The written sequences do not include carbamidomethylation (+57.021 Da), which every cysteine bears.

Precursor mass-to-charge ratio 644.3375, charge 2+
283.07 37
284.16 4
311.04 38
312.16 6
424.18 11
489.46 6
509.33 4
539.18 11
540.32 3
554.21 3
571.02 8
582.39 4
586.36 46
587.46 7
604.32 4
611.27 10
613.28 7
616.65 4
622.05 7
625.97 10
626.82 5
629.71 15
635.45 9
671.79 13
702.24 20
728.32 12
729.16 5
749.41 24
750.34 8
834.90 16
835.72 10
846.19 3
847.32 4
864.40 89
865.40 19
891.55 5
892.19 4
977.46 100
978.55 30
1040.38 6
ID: FYIDYPQLTK (near certain)
PTMs: none
Chemical formula: C63H90N12O17
Calculated monoisotopic mass: 1286.6547 Da
Mass error: +4.5 ppm
Share of listed intensity explained: 74%
Cleavages seen: 5 of 9
Protein: Pyruvate kinase 2 (PYK2, P30616)
Protein positions: 125-134
Species: Trypanosoma brucei
Observed mass: 1286.660 Da
What each peak is: 283.07 -> a2, 311.04 -> b2, 424.18 -> b3, 539.18 -> b4, 540.32 -> b4+i, 586.36 -> y5, 587.46 -> y5+i, 635.45 -> precursor-18^2, 702.24 -> b5, 749.41 -> y6, 750.34 -> y6+i, 847.32 -> y7-17, 864.40 -> y7, 865.40 -> y7+i, 977.46 -> y8, 978.55 -> y8+i, 1040.38 -> b8

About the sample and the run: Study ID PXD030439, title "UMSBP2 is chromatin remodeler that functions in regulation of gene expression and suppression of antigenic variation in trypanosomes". Organism of origin: Trypanosoma brucei. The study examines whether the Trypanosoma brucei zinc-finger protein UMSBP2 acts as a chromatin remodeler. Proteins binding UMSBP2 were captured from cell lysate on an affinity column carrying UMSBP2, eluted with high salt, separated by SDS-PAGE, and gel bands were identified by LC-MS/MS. Conditions of this sample: material: cell lysate; treatment: affinity pull-down with TbUMSBP2 bait; extract: high-salt eluate, SDS-PAGE gel band, tryptic digest. Peptides were generated by digestion with trypsin. Peptides were fragmented with CID and the spectra were recorded on LTQ Orbitrap. MS2 resolution: low (0.5 m/z tolerance).